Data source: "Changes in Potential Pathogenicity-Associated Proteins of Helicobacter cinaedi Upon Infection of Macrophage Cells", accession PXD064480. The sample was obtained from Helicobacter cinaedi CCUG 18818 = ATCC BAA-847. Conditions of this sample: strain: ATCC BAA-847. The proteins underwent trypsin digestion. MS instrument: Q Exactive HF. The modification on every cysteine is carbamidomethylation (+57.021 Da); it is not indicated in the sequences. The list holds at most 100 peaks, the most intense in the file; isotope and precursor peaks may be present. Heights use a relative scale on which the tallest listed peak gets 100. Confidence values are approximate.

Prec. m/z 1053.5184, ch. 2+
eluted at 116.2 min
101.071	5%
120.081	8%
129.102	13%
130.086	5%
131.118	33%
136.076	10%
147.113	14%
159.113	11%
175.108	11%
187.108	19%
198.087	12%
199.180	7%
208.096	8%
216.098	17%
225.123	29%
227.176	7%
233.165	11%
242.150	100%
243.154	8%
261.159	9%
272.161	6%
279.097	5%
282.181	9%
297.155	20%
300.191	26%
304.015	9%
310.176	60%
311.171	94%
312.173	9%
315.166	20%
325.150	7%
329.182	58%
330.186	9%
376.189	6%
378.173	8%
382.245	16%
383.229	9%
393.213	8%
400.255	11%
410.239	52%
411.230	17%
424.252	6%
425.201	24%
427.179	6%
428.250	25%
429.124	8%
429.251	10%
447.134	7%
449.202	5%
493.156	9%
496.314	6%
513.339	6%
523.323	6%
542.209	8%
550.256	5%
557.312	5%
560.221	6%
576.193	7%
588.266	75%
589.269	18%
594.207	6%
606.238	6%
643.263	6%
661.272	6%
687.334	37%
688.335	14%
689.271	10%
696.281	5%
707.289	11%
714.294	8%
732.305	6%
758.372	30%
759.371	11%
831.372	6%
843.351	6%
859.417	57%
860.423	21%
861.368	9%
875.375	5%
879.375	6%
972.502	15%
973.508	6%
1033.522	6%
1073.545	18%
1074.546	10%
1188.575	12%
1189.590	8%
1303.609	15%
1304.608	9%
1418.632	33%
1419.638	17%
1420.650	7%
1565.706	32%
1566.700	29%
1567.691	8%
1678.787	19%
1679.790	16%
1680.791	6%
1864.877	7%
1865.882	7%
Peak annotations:
147.113 y1 +K
310.176 y2 +Y
425.201 y3 +D
588.266 y4 +Y
687.334 y5 +V
758.372 y6 +A
859.417 y7 +T
972.502 y8 +I
1073.545 y9 +T
1188.575 y10 +D
1303.609 y11 +D
1418.632 y12 +D
1565.706 y13 +F
1678.787 y14 +L
1864.877 y16 +SV
242.150 b2 +IQ
329.182 b3 +S
428.250 b4 +V
129.102 y1-H2O
130.086 y1-NH3
225.123 b2-NH3
311.171 b3-H2O
410.239 b4-H2O
523.323 b5-H2O
400.255 a4
159.113 int. SV-CO
187.108 int. SV
198.087 int. QS-H2O
216.098 int. QS
233.165 int. LF-CO
261.159 int. LF
272.161 int. TAV
279.097 int. YD
282.181 int. SVL-H2O
297.155 int. QSV-H2O
300.191 int. SVL
315.166 int. QSV
376.189 int. LFD
447.134 int. DDDT
449.202 int. AVYD
493.156 int. FDDD
101.071 imm(Q)
120.081 imm(F)
136.076 imm(Y)
243.154 b2 13C
312.173 b3-H2O 13C
330.186 b3 13C
429.251 b4 13C
589.269 y4 13C
688.335 y5 13C
759.371 y6 13C
860.423 y7 13C
973.508 y8 13C
1074.546 y9 13C
1304.608 y11 13C
1419.638 y12 13C
1420.650 y12 13C2
1566.700 y13 13C
1567.691 y13 13C2
1679.790 y14 13C
1680.791 y14 13C2
1865.882 y16 13C
Peptide call: IQSVLFDDDTITAVYDYK (confidence 0.99)
Chemical formula: C96H144N20O33; Calculated mass: 2105.0205 Da; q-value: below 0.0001